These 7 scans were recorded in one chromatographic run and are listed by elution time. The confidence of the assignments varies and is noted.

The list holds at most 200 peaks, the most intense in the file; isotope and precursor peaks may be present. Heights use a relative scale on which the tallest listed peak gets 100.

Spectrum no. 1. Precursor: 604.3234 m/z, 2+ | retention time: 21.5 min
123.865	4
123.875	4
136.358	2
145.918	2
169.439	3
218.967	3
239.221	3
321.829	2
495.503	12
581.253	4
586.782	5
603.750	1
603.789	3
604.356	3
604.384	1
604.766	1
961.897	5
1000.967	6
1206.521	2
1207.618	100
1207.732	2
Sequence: unknown
Neutral mass: 1206.632 Da

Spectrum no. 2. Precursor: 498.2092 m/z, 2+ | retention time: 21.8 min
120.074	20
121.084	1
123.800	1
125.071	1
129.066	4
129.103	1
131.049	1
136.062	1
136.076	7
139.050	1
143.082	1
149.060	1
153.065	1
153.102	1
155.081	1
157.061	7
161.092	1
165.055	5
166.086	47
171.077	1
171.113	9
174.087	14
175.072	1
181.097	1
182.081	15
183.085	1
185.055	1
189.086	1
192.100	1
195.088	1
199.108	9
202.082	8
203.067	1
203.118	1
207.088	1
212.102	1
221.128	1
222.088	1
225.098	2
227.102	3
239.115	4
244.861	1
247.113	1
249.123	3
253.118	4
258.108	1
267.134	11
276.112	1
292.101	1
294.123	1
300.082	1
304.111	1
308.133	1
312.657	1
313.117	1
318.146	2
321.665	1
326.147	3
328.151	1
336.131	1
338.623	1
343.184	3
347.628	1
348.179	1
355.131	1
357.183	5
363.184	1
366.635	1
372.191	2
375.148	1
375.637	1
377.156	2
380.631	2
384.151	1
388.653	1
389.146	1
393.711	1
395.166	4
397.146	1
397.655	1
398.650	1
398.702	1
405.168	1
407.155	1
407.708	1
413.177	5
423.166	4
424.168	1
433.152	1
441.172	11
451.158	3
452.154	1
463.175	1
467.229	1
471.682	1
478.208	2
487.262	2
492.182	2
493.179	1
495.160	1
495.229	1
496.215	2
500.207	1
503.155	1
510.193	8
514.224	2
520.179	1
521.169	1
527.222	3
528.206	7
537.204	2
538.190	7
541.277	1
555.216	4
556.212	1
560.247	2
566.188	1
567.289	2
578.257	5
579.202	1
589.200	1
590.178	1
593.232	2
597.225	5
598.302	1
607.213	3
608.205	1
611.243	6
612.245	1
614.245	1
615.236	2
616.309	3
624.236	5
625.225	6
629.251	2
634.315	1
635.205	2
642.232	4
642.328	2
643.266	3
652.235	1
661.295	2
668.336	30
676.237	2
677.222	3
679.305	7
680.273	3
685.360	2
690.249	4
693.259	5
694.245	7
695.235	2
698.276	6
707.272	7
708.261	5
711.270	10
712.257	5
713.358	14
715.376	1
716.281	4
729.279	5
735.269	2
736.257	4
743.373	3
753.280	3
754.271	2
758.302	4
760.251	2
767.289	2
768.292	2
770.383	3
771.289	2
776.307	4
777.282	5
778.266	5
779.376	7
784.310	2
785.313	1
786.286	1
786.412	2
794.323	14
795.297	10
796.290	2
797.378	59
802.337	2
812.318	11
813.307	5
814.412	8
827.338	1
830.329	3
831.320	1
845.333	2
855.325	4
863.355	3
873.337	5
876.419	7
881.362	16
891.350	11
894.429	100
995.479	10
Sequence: NSDTHSSTF (prob. 98%)
Chemical formula: C40H58N12O18 | Calculated mass: 994.3992 Da | Precursor mass error: +4.7 ppm | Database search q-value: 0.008 | From protein: Glyceraldehyde-3-phosphate dehydrogenase (GAPDH, P04406) | Neutral mass: 994.404 Da | Order not shown by the fragments: none
Annotated peaks: 166.086 = y1; 174.087 = a2; 185.055 = b2-NH3; 202.082 = b2; 249.123 = y2-H2O; 267.134 = y2; 300.082 = b3-NH3; 304.111 = SDT internal; 308.133 = THS-H2O internal; 313.117 = b6-NH3++; 326.147 = THS internal; 407.155 = b8-NH3++; 413.177 = THSS internal; 441.172 = SDTH internal; 527.222 = a5; 537.204 = b5-H2O; 538.190 = b5-NH3; 555.216 = b5; 560.247 = y5-H2O; 578.257 = y5; 624.236 = b6-H2O; 625.225 = b6-NH3; 661.295 = y6-H2O; 679.305 = y6; 711.270 = b7-H2O; 712.257 = b7-NH3; 729.279 = b7; 802.337 = a8; 812.318 = b8-H2O; 813.307 = b8-NH3; 830.329 = b8; 863.355 = y8-H2O; 881.362 = y8

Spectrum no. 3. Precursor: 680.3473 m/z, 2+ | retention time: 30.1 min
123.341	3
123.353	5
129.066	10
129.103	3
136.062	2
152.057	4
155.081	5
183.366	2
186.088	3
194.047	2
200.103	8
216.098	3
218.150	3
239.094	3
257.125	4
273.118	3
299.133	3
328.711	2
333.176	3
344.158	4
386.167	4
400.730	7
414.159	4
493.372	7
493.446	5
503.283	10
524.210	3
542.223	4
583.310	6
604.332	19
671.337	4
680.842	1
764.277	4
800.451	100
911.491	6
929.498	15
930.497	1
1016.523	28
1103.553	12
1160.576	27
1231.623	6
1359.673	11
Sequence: no reliable match
Neutral mass: 1358.680 Da

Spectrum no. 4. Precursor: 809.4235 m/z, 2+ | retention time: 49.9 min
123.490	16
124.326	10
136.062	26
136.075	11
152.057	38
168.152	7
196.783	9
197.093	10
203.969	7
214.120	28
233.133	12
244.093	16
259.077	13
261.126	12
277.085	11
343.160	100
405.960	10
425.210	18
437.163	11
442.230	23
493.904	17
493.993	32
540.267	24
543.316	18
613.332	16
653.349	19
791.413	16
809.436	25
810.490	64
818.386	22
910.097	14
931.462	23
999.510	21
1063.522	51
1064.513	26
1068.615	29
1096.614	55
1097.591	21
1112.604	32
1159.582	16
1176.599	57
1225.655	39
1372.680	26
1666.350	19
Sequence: VNEVISNRAIEM(+15.99)LGG (prob. 98%)
Chemical formula: C67H116N20O24S | Calculated mass: 1616.8192 Da | Precursor mass error: +8.2 ppm | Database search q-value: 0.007 | From protein: Fumarate hydratase, mitochondrial (FH, P07954) | Neutral mass: 1616.832 Da | Order not shown by the fragments: V1-N2, S6-I10, L13-G15
Annotated peaks: 197.093 = b2-NH3; 214.120 = b2; 233.133 = M(+15.99)L-CO internal; 244.093 = NE internal; 259.077 = EM(+15.99)-H2O internal; 261.126 = M(+15.99)L internal; 277.085 = EM(+15.99) internal; 343.160 = b3; 442.230 = b4; 613.332 = b11++; 1063.522 = y10; 1068.615 = a10; 1096.614 = b10; 1112.604 = y11-CH4SO; 1159.582 = y11-NH3; 1176.599 = y11; 1225.655 = b11; 1372.680 = b12

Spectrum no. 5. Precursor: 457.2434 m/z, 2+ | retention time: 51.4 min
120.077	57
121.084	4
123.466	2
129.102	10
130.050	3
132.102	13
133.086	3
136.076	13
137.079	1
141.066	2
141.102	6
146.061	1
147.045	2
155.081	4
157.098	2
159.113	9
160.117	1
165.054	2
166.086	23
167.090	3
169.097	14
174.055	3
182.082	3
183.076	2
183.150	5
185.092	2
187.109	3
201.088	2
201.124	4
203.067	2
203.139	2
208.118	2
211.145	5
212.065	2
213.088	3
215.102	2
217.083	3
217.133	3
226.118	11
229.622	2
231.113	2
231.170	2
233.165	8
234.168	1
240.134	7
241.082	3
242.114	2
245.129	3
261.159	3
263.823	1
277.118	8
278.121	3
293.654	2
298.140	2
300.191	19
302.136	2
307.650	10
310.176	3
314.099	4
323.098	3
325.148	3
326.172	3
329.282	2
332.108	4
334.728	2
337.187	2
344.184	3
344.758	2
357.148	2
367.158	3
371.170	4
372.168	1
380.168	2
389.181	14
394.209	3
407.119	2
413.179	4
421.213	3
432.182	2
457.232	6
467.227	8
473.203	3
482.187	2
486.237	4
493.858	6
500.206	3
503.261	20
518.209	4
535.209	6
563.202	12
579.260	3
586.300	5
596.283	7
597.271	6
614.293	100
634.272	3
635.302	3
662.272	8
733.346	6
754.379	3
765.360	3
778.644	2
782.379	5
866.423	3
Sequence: FPGSPQPAL (prob. 85%); else PIM(+15.99)QQPAL (prob. 5%)
Another sequence also explains some of the peaks.
Chemical formula: C43H64N10O12 | Calculated mass: 912.4705 Da | Precursor mass error: +1.9 ppm | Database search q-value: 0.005 | From protein: Phospholipid-transporting ATPase ABCA7 (ABCA7, Q8IZY2) | Neutral mass: 912.472 Da | Order not shown by the fragments: F1-P2, G3-S4
Annotated peaks (top candidate): 132.102 = y1; 203.139 = y2; 217.133 = a2; 242.114 = PGS internal; 245.129 = b2; 300.191 = y3; 371.170 = b4-H2O; 389.181 = b4; 394.209 = PQPA internal; 467.227 = PGSPQ internal; 486.237 = b5; 586.300 = a6; 596.283 = b6-H2O; 597.271 = b6-NH3; 614.293 = b6; 765.360 = b8-NH3; 782.379 = b8

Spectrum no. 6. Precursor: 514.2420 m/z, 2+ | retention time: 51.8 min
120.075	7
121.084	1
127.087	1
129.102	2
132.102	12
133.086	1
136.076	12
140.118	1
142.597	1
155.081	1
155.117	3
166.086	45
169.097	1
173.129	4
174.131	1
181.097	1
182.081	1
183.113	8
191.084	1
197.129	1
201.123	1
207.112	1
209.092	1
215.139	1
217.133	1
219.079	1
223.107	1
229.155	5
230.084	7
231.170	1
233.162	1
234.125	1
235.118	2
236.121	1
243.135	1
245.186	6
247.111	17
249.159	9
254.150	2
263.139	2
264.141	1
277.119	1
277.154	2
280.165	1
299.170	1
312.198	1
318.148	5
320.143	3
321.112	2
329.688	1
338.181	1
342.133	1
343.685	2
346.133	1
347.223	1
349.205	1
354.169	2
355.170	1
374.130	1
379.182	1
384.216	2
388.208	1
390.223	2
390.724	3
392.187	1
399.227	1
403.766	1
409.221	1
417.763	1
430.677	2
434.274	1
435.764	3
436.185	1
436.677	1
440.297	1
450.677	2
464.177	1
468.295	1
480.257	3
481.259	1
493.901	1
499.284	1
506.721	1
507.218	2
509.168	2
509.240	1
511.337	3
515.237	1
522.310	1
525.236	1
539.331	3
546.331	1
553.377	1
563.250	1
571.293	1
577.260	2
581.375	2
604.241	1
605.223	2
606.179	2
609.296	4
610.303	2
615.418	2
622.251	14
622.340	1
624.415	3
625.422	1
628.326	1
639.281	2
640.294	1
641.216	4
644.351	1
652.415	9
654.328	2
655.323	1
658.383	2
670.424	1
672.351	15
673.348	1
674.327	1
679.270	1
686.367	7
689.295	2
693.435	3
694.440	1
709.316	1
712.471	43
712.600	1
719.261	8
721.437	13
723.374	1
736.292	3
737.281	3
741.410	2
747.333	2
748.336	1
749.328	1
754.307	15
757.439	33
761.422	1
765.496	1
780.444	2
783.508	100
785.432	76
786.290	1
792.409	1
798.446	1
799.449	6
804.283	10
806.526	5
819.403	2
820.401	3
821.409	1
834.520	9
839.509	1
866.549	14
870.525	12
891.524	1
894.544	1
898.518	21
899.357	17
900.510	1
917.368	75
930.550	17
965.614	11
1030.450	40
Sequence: none found
Neutral mass: 1026.469 Da

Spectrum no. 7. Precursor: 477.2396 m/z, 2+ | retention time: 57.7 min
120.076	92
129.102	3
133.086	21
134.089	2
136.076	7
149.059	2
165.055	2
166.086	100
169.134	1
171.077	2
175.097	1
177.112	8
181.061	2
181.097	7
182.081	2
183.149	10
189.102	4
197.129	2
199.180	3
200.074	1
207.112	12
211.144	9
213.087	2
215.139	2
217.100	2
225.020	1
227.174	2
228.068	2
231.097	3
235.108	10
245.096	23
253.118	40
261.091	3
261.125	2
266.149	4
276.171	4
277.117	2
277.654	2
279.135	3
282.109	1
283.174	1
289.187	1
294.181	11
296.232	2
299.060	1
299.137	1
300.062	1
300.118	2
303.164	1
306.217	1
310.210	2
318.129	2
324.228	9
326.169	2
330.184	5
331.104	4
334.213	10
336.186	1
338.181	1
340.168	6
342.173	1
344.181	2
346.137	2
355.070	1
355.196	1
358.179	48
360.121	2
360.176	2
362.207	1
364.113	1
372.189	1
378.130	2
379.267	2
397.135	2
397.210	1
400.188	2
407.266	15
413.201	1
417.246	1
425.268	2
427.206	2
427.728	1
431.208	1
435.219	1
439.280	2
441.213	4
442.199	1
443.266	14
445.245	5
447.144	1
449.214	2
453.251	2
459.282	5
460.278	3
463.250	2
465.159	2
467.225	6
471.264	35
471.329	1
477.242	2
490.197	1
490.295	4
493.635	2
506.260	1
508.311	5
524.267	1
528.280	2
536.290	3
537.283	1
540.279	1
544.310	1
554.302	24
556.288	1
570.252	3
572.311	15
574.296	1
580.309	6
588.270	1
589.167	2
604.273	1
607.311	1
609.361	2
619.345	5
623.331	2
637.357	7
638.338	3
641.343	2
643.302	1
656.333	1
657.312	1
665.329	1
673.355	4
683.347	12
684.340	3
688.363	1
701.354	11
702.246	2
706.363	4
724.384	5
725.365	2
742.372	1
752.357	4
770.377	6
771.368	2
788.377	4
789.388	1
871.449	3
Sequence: M(+15.99)PIITESF (prob. 98%)
Chemical formula: C43H68N8O14S | Calculated mass: 952.4576 Da | Precursor mass error: +7.4 ppm | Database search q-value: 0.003 | From protein: Transcriptional regulator Kaiso (ZBTB33, Q86T24) | Neutral mass: 952.465 Da | Order not shown by the fragments: M1-P2
Annotated peaks: 166.086 = y1; 181.097 = b2-CH4SO; 183.149 = PI-CO internal; 197.129 = IT-H2O internal; 199.180 = II-CO internal; 211.144 = PI internal; 213.087 = TE-H2O internal; 215.139 = IT internal; 217.100 = a2; 227.174 = II internal; 231.097 = TE internal; 235.108 = y2-H2O; 245.096 = b2; 253.118 = y2; 294.181 = b3-CH4SO; 300.118 = TES-H2O internal; 318.129 = TES internal; 324.228 = PII internal; 326.169 = ITE-H2O internal; 330.184 = a3; 340.168 = b3-H2O; 344.181 = ITE internal; 358.179 = b3; 407.266 = b4-CH4SO; 443.266 = a4; 453.251 = b4-H2O; 471.264 = b4; 508.311 = b5-CH4SO; 554.302 = b5-H2O; 572.311 = b5; 637.357 = b6-CH4SO; 673.355 = a6; 683.347 = b6-H2O; 701.354 = b6; 724.384 = b7-CH4SO; 770.377 = b7-H2O

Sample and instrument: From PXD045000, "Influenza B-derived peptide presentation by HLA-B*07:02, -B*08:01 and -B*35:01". The sample comes from Homo sapiens. Sample details: strain: C1R.B*35:01; material: B-lymphoblastoid cells; genotype: transfected with HLA-B*35:01; treatment: uninfected; extract: HLA class I peptides immunopurified with W6/32 antibody; fraction: pool 6. Undigested sample; no protease applied. Instrument: Q Exactive.